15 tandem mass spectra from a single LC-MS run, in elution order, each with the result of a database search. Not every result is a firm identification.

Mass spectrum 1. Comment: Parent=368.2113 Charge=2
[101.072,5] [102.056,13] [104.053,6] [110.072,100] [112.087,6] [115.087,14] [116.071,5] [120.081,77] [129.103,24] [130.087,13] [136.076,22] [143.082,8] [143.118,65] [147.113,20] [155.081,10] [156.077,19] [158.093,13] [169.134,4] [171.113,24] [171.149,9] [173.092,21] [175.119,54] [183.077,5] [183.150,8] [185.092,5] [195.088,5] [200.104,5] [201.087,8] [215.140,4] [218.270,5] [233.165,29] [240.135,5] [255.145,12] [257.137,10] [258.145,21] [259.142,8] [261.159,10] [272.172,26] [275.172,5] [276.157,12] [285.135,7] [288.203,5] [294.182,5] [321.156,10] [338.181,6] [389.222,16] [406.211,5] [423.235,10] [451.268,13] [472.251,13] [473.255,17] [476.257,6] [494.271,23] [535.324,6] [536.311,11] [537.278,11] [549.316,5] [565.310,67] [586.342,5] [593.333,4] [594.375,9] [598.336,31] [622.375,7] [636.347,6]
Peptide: AVAAFTR
Reliability: 0.65
Matched peaks:
- y1+, 175.119
- y3+, 423.235
- y4+, 494.271
- y5+, 565.310
- b2+, 171.113
- y1-NH3+, 158.093
- y2-NH3+, 259.142
- y3-NH3+, 406.211
- y4-H2O+, 476.257
- a2+, 143.118
- R-NH3 immonium, 112.087
- F immonium, 120.081

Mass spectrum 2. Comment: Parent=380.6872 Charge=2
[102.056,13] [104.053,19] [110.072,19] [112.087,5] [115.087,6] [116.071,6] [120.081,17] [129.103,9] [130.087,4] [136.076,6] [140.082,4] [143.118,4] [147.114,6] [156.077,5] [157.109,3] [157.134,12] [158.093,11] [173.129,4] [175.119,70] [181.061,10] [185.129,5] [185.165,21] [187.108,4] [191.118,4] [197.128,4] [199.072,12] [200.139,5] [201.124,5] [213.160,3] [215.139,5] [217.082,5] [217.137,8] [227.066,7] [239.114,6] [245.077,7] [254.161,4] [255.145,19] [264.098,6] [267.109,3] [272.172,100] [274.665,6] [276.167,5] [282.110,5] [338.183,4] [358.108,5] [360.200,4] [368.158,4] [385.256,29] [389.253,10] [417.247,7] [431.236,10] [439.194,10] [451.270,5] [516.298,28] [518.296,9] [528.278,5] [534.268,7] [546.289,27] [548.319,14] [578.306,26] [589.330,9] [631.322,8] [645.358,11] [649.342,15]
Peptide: no peptide assigned

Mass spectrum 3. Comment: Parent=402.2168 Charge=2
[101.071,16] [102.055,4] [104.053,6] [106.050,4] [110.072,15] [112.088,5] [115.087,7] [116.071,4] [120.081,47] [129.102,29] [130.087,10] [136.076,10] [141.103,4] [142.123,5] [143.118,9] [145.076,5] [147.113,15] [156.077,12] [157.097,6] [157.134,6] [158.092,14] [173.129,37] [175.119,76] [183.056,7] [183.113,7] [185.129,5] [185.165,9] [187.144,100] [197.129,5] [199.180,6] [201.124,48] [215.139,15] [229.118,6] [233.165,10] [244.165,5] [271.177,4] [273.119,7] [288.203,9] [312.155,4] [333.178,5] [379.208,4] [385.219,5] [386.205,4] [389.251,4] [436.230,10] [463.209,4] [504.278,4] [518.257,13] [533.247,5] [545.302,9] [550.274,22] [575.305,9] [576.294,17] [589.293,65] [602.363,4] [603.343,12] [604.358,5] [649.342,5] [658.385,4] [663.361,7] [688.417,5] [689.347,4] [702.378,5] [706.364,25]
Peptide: TLADLDR
Reliability: 0.75
Matched peaks:
- y1+, 175.119
- y4+, 518.257
- y5+, 589.293
- y6+, 702.378
- b2+, 215.139
- y1-NH3+, 158.092
- y2-NH3+, 273.119
- y3-H2O+, 385.219
- y3-NH3+, 386.205
- b2-H2O+, 197.129
- a2+, 187.144
- R-NH3 immonium, 112.088

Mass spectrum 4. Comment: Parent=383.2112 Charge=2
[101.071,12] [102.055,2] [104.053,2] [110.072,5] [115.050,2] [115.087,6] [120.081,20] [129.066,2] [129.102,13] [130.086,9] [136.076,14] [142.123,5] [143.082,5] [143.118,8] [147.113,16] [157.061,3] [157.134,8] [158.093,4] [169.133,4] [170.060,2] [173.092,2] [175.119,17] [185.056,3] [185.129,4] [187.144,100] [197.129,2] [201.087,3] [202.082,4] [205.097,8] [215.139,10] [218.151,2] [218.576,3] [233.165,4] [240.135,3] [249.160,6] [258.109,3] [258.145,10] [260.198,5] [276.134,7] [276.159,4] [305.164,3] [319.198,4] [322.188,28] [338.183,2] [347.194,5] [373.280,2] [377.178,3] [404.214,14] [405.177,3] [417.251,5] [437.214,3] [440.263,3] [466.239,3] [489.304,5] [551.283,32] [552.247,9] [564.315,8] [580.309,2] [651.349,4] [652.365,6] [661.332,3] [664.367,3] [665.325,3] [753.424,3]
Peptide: no peptide assigned

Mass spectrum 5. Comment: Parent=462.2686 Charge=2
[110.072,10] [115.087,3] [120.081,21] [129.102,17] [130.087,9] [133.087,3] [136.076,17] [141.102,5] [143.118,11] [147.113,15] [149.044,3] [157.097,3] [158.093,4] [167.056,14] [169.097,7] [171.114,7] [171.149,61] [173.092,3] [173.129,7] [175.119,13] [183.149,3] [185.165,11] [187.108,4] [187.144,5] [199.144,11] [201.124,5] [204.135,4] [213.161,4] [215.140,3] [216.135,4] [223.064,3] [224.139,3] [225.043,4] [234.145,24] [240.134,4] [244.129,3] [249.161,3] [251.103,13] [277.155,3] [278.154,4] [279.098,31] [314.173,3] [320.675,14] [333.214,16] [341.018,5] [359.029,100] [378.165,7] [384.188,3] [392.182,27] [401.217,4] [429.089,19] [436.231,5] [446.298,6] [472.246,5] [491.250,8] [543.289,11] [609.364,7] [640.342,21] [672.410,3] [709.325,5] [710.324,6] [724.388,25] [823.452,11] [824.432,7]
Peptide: LGLPAAPER
Reliability: 0.90
Matched peaks:
- y1+, 175.119
- y3+, 401.217
- y5+, 543.289
- y6+, 640.342
- y6++, 320.675
- b2+, 171.114
- y1-NH3+, 158.093
- y3-NH3+, 384.188
- a2+, 143.118

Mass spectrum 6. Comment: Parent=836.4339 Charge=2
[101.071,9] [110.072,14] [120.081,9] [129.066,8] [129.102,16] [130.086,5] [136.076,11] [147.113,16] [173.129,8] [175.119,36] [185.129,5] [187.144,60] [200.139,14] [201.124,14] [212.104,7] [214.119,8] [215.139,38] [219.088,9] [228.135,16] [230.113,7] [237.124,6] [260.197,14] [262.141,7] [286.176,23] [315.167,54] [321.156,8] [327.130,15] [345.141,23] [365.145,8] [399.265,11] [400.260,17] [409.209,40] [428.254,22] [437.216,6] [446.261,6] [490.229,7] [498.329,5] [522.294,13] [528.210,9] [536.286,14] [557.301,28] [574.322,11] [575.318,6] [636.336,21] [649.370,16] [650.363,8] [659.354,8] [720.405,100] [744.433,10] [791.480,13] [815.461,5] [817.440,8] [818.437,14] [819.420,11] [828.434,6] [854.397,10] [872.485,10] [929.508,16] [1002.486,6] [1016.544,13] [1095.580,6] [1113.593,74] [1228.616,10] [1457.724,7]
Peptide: no reliable match

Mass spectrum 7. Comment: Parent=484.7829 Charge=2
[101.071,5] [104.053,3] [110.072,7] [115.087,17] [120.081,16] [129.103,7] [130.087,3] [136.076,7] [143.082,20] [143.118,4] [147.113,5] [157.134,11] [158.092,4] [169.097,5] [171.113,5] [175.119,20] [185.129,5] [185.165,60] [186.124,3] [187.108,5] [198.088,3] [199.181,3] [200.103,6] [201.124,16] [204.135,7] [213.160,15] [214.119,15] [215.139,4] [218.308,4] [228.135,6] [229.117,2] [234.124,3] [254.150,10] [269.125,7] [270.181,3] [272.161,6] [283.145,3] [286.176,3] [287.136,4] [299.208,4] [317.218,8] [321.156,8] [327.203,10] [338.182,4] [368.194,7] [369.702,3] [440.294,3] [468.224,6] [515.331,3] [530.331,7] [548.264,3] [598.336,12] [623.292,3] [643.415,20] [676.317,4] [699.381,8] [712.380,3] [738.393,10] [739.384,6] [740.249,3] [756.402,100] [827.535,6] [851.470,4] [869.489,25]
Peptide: VLGTLFYR
Reliability: 0.95
Matched peaks:
- y1+, 175.119
- y2+, 338.182
- y4+, 598.336
- y5+, 699.381
- y6+, 756.402
- y7+, 869.489
- b2+, 213.160
- b3+, 270.181
- y1-NH3+, 158.092
- y2-NH3+, 321.156
- y3-NH3+, 468.224
- y6-H2O+, 738.393
- y6-NH3+, 739.384
- y6-H2O++, 369.702
- y7-H2O+, 851.470
- a2+, 185.165
- int. LG-CO, 143.118
- int. LG, 171.113
- int. TL, 215.139
- int. LGT-H2O, 254.150
- int. LGT, 272.161
- F immonium, 120.081
- Y immonium, 136.076

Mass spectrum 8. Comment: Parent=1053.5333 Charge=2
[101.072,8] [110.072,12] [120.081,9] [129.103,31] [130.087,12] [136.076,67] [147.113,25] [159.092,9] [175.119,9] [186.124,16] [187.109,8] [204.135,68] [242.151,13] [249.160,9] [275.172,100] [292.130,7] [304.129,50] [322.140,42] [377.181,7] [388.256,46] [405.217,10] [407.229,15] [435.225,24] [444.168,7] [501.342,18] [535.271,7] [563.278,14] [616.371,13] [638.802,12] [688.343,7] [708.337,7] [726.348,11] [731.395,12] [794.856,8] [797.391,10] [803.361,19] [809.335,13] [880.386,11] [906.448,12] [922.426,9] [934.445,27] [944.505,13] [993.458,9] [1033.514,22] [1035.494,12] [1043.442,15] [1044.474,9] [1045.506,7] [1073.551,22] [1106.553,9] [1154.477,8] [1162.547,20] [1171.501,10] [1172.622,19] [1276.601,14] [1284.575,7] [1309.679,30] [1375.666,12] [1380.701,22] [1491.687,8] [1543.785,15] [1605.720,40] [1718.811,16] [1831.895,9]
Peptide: unknown

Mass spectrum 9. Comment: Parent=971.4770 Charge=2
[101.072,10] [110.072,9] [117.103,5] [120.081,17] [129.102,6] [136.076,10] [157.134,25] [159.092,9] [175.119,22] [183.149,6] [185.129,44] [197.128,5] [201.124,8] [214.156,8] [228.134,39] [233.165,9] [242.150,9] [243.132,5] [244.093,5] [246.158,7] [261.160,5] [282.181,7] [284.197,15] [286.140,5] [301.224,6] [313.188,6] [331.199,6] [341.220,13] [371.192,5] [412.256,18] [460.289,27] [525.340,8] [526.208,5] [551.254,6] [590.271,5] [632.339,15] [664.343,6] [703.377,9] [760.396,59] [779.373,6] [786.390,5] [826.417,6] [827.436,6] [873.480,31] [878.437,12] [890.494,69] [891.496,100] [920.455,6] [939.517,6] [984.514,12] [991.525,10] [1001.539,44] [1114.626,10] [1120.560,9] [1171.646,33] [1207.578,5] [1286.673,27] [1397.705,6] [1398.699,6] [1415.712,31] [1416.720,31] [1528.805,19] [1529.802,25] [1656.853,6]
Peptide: unknown
Part of the spectrum fits: AIVQLEDGIQIGAGDTLAR (2+, m/z 970.53): y1+ 175.119, b2+ 185.129, y2+ 246.158, b3+ 284.197, b4+ 412.256, y4+ 460.289, b5+ 525.340, y6+ 632.339, y7+ 703.377, y8+ 760.396, y9+ 873.480, b9+ 939.517, y10+ 1001.539, y11+ 1114.626, y12+ 1171.646, y13+ 1286.673, y14+ 1415.712, y15+ 1528.805, y16+ 1656.853

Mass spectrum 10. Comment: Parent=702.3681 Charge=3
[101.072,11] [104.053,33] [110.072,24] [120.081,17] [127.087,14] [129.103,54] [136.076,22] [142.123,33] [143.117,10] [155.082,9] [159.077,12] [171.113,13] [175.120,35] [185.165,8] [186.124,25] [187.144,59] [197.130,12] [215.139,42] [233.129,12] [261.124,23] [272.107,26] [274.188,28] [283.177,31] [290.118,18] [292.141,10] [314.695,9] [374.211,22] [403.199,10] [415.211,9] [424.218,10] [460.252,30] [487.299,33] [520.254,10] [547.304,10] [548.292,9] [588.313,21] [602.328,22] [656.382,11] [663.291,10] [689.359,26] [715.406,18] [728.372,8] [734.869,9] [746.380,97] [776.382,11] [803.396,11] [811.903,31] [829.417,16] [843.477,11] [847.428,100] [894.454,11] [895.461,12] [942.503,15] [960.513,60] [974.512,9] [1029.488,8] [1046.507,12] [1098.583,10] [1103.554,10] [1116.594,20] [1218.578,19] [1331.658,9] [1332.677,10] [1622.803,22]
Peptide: unknown

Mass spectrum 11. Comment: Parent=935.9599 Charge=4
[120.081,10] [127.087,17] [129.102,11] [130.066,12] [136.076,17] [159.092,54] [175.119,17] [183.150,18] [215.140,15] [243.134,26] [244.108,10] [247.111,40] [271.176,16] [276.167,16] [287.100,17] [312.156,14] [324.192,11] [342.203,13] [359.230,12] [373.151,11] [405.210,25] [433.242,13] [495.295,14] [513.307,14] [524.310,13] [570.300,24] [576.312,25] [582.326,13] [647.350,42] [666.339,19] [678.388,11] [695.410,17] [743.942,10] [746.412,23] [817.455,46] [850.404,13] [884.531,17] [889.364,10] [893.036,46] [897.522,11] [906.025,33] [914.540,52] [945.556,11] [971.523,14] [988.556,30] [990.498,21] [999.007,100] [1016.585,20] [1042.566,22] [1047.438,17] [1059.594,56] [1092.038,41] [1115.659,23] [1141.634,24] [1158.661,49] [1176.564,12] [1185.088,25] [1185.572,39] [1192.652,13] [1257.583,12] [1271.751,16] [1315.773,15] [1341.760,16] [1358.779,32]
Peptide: no confident match

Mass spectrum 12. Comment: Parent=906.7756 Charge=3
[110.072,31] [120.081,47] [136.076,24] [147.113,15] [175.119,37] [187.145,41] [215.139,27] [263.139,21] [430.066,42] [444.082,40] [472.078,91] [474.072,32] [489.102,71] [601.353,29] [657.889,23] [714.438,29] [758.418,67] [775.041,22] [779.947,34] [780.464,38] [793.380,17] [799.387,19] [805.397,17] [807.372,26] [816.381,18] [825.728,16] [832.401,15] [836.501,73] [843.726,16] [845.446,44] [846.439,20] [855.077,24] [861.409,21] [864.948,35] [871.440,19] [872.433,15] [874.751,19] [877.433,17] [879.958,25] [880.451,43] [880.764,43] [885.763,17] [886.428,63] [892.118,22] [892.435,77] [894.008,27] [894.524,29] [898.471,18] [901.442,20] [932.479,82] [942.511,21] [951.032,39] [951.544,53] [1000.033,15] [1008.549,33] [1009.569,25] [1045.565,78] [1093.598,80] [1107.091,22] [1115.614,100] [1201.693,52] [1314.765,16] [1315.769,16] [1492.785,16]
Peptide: no peptide assigned

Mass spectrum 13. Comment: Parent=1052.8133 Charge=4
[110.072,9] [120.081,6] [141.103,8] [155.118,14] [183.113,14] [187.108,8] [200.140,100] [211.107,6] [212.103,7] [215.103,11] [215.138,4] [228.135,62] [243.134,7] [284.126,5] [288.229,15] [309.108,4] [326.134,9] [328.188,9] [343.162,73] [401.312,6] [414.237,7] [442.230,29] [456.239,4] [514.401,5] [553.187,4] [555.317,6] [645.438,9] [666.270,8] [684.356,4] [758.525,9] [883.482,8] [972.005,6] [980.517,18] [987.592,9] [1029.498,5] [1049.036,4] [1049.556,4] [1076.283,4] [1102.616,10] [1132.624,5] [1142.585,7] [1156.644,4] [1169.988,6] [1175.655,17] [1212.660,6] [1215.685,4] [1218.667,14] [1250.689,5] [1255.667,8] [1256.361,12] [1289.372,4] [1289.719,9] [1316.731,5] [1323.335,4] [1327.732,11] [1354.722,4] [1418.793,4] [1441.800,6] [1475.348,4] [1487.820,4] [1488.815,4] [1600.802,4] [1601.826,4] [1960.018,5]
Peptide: unknown

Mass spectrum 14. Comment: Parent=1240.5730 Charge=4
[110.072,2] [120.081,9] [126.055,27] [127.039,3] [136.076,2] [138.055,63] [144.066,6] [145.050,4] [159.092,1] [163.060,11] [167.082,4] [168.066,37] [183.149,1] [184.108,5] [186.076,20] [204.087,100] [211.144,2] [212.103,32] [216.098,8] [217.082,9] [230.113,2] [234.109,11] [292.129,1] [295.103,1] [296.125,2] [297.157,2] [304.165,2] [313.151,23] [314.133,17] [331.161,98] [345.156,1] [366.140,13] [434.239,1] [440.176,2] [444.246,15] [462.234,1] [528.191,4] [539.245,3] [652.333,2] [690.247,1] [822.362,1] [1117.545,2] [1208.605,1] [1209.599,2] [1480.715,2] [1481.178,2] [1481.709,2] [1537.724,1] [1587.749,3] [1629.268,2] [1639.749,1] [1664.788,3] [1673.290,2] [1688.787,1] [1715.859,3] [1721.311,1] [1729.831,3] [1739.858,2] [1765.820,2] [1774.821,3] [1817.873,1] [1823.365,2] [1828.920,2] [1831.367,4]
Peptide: not identified

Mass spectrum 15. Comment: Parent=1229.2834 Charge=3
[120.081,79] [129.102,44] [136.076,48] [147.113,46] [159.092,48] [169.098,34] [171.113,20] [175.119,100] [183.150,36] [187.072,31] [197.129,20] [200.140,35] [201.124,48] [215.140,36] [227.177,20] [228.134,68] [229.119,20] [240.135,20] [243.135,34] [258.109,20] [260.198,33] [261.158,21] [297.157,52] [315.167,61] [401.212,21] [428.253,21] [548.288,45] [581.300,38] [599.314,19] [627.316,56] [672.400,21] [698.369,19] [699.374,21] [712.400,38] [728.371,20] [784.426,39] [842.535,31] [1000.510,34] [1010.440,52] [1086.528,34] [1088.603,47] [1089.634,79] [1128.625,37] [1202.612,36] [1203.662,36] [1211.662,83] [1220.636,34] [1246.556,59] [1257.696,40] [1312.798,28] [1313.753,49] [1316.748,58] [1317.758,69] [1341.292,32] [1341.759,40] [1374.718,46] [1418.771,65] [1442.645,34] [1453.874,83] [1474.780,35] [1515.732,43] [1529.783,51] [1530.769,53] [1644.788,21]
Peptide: unidentified

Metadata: Digestion of the proteins employed trypsin. MS instrument: Q Exactive.